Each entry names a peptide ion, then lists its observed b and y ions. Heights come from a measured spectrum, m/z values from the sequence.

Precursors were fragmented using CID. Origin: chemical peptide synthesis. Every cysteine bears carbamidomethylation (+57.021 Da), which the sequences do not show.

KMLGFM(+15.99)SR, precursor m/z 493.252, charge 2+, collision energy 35
175.119 (2%) [y1]
260.143 (9%) [b2]
262.151 (2%) [y2]
289.162 (1%) [b5 2+]
307.142 (1%) [y5 2+]
363.684 (2%) [y6 2+]
373.227 (10%) [b3]
406.196 (1%) [b7 2+]
409.186 (4%) [y3]
429.204 (4%) [y7 2+]
430.248 (3%) [b4]
556.255 (7%) [y4]
577.317 (2%) [b5]
613.276 (51%) [y5]
724.352 (2%) [b6]
726.360 (99%) [y6]
811.384 (2%) [b7]
857.401 (100%) [y7]

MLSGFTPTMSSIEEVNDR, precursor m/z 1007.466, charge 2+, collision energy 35
290.146 (1%) [y2]
332.164 (1%) [b3]
389.185 (1%) [b4]
404.189 (4%) [y3]
503.257 (4%) [y4]
536.254 (4%) [b5]
590.269 (1%) [y10 2+]
632.300 (7%) [y5]
637.301 (11%) [b6]
640.793 (1%) [y11 2+]
689.319 (9%) [y12 2+]
734.354 (1%) [b7]
739.843 (8%) [y13 2+]
761.342 (17%) [y6]
813.377 (1%) [y14 2+]
835.402 (2%) [b8]
874.427 (5%) [y7]
885.404 (22%) [y16 2+]
941.946 (1%) [y17 2+]
961.458 (9%) [y8]
966.442 (7%) [b9]
1048.491 (23%) [y9]
1053.474 (2%) [b10]
1140.506 (2%) [b11]
1179.531 (7%) [y10]
1253.590 (6%) [b12]
1280.579 (3%) [y11]
1377.631 (100%) [y12]
1382.633 (4%) [b13]
1478.679 (28%) [y13]
1511.676 (3%) [b14]
1610.744 (4%) [b15]
1625.748 (2%) [y14]
1682.769 (1%) [y15]
1724.787 (1%) [b16]
1769.801 (2%) [y16]
1839.814 (2%) [b17]

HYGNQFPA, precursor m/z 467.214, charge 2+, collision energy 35
187.108 (48%) [y2]
300.630 (1%) [b5 2+]
301.130 (1%) [b2]
334.176 (5%) [y3]
358.151 (1%) [b3]
374.164 (9%) [b6 2+]
422.690 (14%) [b7 2+]
462.235 (1%) [y4]
472.194 (1%) [b4]
576.278 (1%) [y5]
600.253 (8%) [b5]
633.299 (1%) [y6]
747.321 (100%) [b6]
796.362 (1%) [y7]
844.374 (1%) [b7]

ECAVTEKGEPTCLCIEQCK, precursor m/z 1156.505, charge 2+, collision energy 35
361.118 (1%) [b3]
435.202 (3%) [y3]
460.186 (2%) [b4]
502.721 (1%) [b9 2+]
561.234 (2%) [b5]
564.245 (8%) [y4]
601.772 (1%) [b11 2+]
606.265 (1%) [y9 2+]
677.329 (7%) [y5]
690.276 (6%) [b6]
719.312 (1%) [y11 2+]
747.823 (1%) [y12 2+]
811.870 (8%) [y13 2+]
818.344 (3%) [b14 2+]
818.371 (3%) [b7]
837.359 (16%) [y6]
875.393 (7%) [b8]
876.392 (6%) [y14 2+]
926.916 (17%) [y15 2+]
939.408 (1%) [b16 2+]
950.443 (9%) [y7]
976.450 (8%) [y16 2+]
1003.437 (2%) [b17 2+]
1004.435 (47%) [b9]
1011.968 (13%) [y17 2+]
1083.452 (5%) [b18 2+]
1110.474 (15%) [y8]
1202.536 (3%) [b11]
1211.522 (2%) [y9]
1308.574 (100%) [y10]
1362.566 (2%) [b12]
1437.617 (12%) [y11]
1475.651 (6%) [b13]
1494.639 (67%) [y12]
1622.734 (26%) [y13]
1635.681 (2%) [b14]
1748.765 (5%) [b15]
1751.776 (6%) [y14]
1852.824 (7%) [y15]
1877.808 (8%) [b16]
1951.892 (1%) [y16]

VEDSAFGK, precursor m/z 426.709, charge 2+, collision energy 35
147.113 (1%) [y1]
204.134 (2%) [y2]
229.118 (35%) [b2]
255.140 (1%) [y5 2+]
312.653 (1%) [y6 2+]
344.145 (5%) [b3]
351.203 (2%) [y3]
377.174 (1%) [y7 2+]
422.240 (1%) [y4]
431.177 (1%) [b4]
502.214 (1%) [b5]
509.272 (7%) [y5]
624.299 (100%) [y6]
649.283 (1%) [b6]
706.304 (1%) [b7]
753.341 (15%) [y7]

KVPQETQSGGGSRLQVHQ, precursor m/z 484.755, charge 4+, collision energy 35
147.076 (1%) [y1]
192.106 (1%) [y3 2+]
227.145 (1%) [b4 2+]
228.171 (6%) [b2]
256.135 (1%) [y4 2+]
284.135 (1%) [y2]
289.831 (1%) [y7 3+]
291.666 (1%) [b5 2+]
312.677 (1%) [y5 2+]
325.223 (1%) [b3]
342.190 (6%) [b6 2+]
346.853 (2%) [y10 3+]
375.863 (10%) [y11 3+]
383.204 (1%) [y3]
406.219 (8%) [b7 2+]
418.550 (6%) [y12 3+]
438.225 (1%) [b13 3+]
449.735 (14%) [b8 2+]
452.232 (5%) [y13 3+]
453.282 (3%) [b4]
462.754 (4%) [y8 2+]
475.920 (100%) [b14 3+]
478.246 (3%) [b9 2+]
491.265 (6%) [y9 2+]
495.246 (1%) [y14 3+]
506.757 (1%) [b10 2+]
511.262 (1%) [y4]
518.606 (1%) [b15 3+]
519.776 (21%) [y10 2+]
535.267 (1%) [b11 2+]
537.933 (1%) [y15 3+]
551.629 (1%) [b16 3+]
563.292 (43%) [y11 2+]
570.284 (39%) [y16 3+]
578.783 (1%) [b12 2+]
582.325 (4%) [b5]
597.315 (8%) [b17 3+]
603.306 (7%) [y17 3+]
624.346 (1%) [y5]
627.321 (9%) [y12 2+]
677.845 (1%) [y13 2+]
683.372 (3%) [b6]
713.376 (1%) [b14 2+]
742.366 (1%) [y14 2+]
777.405 (1%) [b15 2+]
780.448 (1%) [y6]
811.431 (2%) [b7]
867.480 (1%) [y7]
898.463 (1%) [b8]
955.484 (1%) [b9]

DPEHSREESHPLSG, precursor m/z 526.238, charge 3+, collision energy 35
163.071 (6%) [y2]
213.087 (2%) [b2]
240.098 (1%) [b4 2+]
276.155 (1%) [y3]
299.153 (1%) [y6 2+]
342.130 (4%) [b3]
361.664 (1%) [b6 2+]
363.674 (1%) [y7 2+]
373.208 (30%) [y4]
426.186 (1%) [b7 2+]
428.196 (1%) [y8 2+]
479.188 (5%) [b4]
490.707 (7%) [b8 2+]
506.246 (4%) [y9 2+]
510.267 (1%) [y5]
534.223 (1%) [b9 2+]
549.762 (13%) [y10 2+]
566.221 (1%) [b5]
597.299 (2%) [y6]
602.753 (100%) [b10 2+]
618.292 (34%) [y11 2+]
651.279 (11%) [b11 2+]
682.813 (15%) [y12 2+]
707.821 (55%) [b12 2+]
722.322 (1%) [b6]
726.342 (2%) [y7]
751.337 (1%) [b13 2+]
851.364 (1%) [b7]
855.384 (1%) [y8]
980.407 (1%) [b8]
1011.485 (1%) [y9]
1067.439 (2%) [b9]
1204.498 (1%) [b10]
1235.576 (1%) [y11]

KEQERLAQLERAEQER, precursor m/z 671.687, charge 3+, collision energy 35
258.127 (2%) [b4 2+]
258.145 (2%) [b2]
281.135 (1%) [y4 2+]
304.162 (2%) [y2]
336.177 (1%) [b5 2+]
386.203 (4%) [b3]
392.719 (1%) [b6 2+]
394.704 (24%) [y6 2+]
428.238 (2%) [b7 2+]
432.220 (15%) [y3]
459.225 (2%) [y7 2+]
492.267 (3%) [b8 2+]
515.246 (6%) [b4]
515.767 (6%) [y8 2+]
548.809 (4%) [b9 2+]
561.263 (7%) [y4]
613.330 (4%) [b10 2+]
615.315 (14%) [y10 2+]
632.300 (22%) [y5]
691.381 (10%) [b11 2+]
749.908 (19%) [y12 2+]
784.431 (7%) [b6]
788.401 (2%) [y6]
791.421 (40%) [b13 2+]
814.429 (2%) [y13 2+]
855.450 (19%) [b14 2+]
855.468 (19%) [b7]
878.458 (4%) [y14 2+]
917.444 (6%) [y7]
919.971 (100%) [b15 2+]
942.980 (7%) [y15 2+]
983.527 (4%) [b8]
1030.528 (1%) [y8]
1096.611 (2%) [b9]
1158.586 (1%) [y9]
1225.654 (8%) [b10]
1229.623 (1%) [y10]
1342.707 (1%) [y11]
1381.755 (1%) [b11]
1581.834 (1%) [b13]

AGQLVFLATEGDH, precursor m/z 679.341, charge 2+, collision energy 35
257.124 (7%) [b3]
271.104 (1%) [y2]
315.130 (1%) [y6 2+]
328.125 (8%) [y3]
370.208 (13%) [b4]
445.206 (1%) [y8 2+]
457.168 (11%) [y4]
469.277 (30%) [b5]
551.282 (1%) [y10 2+]
558.215 (41%) [y5]
615.312 (5%) [y11 2+]
616.345 (16%) [b6]
629.253 (46%) [y6]
643.822 (1%) [y12 2+]
729.429 (24%) [b7]
742.337 (26%) [y7]
800.466 (30%) [b8]
889.405 (100%) [y8]
901.514 (11%) [b9]
988.473 (28%) [y9]
1030.557 (5%) [b10]
1087.578 (2%) [b11]
1101.557 (8%) [y10]
1202.605 (2%) [b12]
1229.616 (1%) [y11]